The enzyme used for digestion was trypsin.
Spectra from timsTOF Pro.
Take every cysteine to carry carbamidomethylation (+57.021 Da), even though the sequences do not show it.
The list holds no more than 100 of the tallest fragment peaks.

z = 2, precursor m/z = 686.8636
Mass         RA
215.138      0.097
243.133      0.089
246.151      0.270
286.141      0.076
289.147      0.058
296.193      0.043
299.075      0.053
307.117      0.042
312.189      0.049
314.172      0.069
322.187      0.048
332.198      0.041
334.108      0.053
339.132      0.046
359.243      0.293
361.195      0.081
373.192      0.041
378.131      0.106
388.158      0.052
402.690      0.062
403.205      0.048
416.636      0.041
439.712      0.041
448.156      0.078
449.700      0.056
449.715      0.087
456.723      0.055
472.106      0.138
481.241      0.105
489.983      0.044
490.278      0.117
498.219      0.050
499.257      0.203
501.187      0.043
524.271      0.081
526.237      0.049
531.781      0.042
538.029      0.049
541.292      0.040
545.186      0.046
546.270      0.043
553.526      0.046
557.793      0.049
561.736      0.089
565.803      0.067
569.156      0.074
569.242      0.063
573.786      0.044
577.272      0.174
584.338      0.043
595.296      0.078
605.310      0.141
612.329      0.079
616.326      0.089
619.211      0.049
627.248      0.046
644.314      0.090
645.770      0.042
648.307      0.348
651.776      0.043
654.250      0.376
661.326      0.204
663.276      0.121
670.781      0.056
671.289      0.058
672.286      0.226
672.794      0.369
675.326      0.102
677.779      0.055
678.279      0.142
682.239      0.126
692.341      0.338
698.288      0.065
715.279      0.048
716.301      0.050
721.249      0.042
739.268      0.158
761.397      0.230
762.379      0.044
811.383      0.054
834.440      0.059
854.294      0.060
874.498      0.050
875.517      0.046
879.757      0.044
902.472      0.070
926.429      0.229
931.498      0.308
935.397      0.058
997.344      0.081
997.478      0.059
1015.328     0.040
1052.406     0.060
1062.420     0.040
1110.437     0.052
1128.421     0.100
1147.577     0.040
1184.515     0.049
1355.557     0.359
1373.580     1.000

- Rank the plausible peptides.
  LEAQGLLASEWR
Confidence: near certain
Next best: none

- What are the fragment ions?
  215.138 = a2, 243.133 = b2, 314.172 = b3, 361.195 = y2, 481.241 = b5-18, 499.257 = b5, 565.803 = y10^2, 577.272 = y4, 584.338 = a6, 612.329 = b6, 648.307 = y5, 761.397 = y6, 931.498 = y8

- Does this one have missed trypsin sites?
  No site was missed.

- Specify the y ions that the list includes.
  y2, y4, y5, y6, y8 and y10.

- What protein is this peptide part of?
  PadR-family transcriptional regulator (CCNA_03064, A0A0H3CBB0), residues 60 to 71.